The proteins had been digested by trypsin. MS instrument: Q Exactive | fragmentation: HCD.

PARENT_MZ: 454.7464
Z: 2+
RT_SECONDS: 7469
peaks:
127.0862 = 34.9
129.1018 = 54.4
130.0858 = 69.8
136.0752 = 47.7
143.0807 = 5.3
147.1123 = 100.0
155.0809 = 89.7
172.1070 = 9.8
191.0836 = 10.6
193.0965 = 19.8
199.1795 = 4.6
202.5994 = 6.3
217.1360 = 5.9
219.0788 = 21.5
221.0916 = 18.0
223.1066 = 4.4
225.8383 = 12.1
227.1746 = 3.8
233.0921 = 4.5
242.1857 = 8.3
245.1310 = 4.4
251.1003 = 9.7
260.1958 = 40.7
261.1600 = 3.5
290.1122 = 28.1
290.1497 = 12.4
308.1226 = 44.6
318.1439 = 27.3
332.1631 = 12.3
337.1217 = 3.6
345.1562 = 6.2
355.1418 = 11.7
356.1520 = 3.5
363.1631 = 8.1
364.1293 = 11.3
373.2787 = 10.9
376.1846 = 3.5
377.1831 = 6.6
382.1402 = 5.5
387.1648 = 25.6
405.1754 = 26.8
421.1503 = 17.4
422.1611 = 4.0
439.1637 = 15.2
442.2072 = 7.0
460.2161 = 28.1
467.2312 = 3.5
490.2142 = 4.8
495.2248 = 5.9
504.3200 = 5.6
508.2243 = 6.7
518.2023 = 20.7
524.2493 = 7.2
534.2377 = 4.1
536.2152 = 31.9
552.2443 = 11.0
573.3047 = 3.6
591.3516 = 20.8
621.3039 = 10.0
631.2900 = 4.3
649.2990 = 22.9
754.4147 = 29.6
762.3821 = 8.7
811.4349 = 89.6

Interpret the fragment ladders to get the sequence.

The precursor at m/z 454.7464 with charge 2+ has a neutral mass of 907.478 Da.

y-ion ladder, read starting at the C-terminus, from H2O plus a proton (19.018):
y1 147.1123: +128.0945 = K
y2 260.1958: +113.0835 = L/I
y3 373.2787: +113.0829 = L/I
y4 504.3200: +131.0413 = M
y5 591.3516: +87.0316 = S
y6 754.4147: +163.0631 = Y
y7 811.4349: +57.0202 = G
Subtract the last y ion from the whole peptide (MH+): 97.05 = P

b series, reading in from the N-terminus, initial value a proton (1.007):
b2 155.0809: +154.0736 = perhaps G + P (order unknown)
b3 318.1439: +163.0630 = Y
b4 405.1754: +87.0315 = S
b5 536.2152: +131.0398 = M
b6 649.2990: +113.0838 = L/I
b7 762.3821: +113.0831 = L/I
Step from the final b ion to the whole peptide (MH+ - H2O): 128.09 = K

The match is the peptide PGYSMIIK. Its calculated mass is 907.484 Da. The ladders do not distinguish L from I.

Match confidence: 99%
Annotation:
a2: 127.0862
y1-H2O: 129.1018
y1-NH3: 130.0858
Y immonium: 136.0752
y1: 147.1123
b2: 155.0809
int SM-CO: 191.0836
int GY-CO: 193.0965
int II-CO: 199.1795
int MI-CO: 217.1360
int SM: 219.0788
int GY: 221.0916
int YS-CO: 223.1066
int II: 227.1746
int YS-H2O: 233.0921
y2-H2O: 242.1857
int MI: 245.1310
int YS: 251.1003
y2: 260.1958
int GYS-H2O: 290.1122
a3: 290.1497
int GYS: 308.1226
b3: 318.1439
int SMI: 332.1631
int YSM-H2O: 364.1293
y3: 373.2787
a4: 377.1831
int YSM: 382.1402
b4-H2O: 387.1648
b4: 405.1754
int GYSM: 439.1637
int YSMI: 495.2248
y4: 504.3200
a5: 508.2243
b5-H2O: 518.2023
b5: 536.2152
y5: 591.3516
a6: 621.3039
b6-H2O: 631.2900
b6: 649.2990
y6: 754.4147
b7: 762.3821
y7: 811.4349